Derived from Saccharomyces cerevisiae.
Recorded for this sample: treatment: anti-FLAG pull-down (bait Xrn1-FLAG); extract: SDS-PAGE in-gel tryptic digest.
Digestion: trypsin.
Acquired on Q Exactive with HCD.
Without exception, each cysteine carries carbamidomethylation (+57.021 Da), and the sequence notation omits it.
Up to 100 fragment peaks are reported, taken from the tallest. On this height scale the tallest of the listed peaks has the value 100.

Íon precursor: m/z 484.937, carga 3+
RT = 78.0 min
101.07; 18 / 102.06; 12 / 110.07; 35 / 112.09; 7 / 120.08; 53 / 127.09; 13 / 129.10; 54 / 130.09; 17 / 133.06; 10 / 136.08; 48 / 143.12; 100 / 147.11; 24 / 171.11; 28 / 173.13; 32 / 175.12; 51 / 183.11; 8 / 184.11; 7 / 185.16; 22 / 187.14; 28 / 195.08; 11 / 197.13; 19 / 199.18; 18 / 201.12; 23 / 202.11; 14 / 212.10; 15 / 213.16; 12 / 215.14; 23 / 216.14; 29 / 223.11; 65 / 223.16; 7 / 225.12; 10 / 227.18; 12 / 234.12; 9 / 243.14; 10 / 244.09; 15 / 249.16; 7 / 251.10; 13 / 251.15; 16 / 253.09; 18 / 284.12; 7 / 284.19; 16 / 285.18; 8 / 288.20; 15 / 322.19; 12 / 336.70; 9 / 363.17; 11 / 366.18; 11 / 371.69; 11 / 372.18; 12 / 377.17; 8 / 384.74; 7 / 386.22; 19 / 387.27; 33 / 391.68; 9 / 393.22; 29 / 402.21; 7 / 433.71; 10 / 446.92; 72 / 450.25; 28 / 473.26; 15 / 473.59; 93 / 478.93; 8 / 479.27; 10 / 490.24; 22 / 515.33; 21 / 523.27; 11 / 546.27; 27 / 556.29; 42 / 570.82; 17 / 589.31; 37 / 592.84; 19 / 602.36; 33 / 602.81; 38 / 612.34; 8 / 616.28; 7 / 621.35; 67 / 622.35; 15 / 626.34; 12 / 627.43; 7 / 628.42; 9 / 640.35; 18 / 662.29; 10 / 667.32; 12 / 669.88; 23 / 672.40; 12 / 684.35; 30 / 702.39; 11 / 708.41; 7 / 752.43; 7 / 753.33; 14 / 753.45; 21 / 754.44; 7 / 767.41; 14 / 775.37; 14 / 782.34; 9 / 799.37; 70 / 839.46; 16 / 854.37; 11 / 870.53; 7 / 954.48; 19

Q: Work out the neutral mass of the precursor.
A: 1451.789 Da. Working: subtract the proton mass 1.00728 from the m/z, then multiply by 3.

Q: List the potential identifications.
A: NPGERPSLSQVLR
Match confidence: 99%

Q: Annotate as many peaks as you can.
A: 175.12 (y1) | 288.20 (y2) | 387.27 (y3) | 515.33 (y4) | 602.36 (y5) | 592.84 (y10(2+)) | 621.35 (y11(2+)) | 669.88 (y12(2+)) | 446.92 (y12(3+)) | 212.10 (b2) | 612.34 (y11-H2O(2+)) | 195.08 (b2-NH3) | 184.11 (a2) | 478.93 (parent-H2O(3+)) | 101.07 (Imm-Q) | 102.06 (Imm-E) | 112.09 (Imm-R-NH3) | 479.27 (parent-H2O(3+) isotope)
Looks chimeric with: SYLHDHIVWER [z=3] - 251.10 (b2) | 490.24 (y3) | 589.31 (y4) | 616.28 (b5) | 702.39 (y5) | 839.46 (y6) | 954.48 (y7)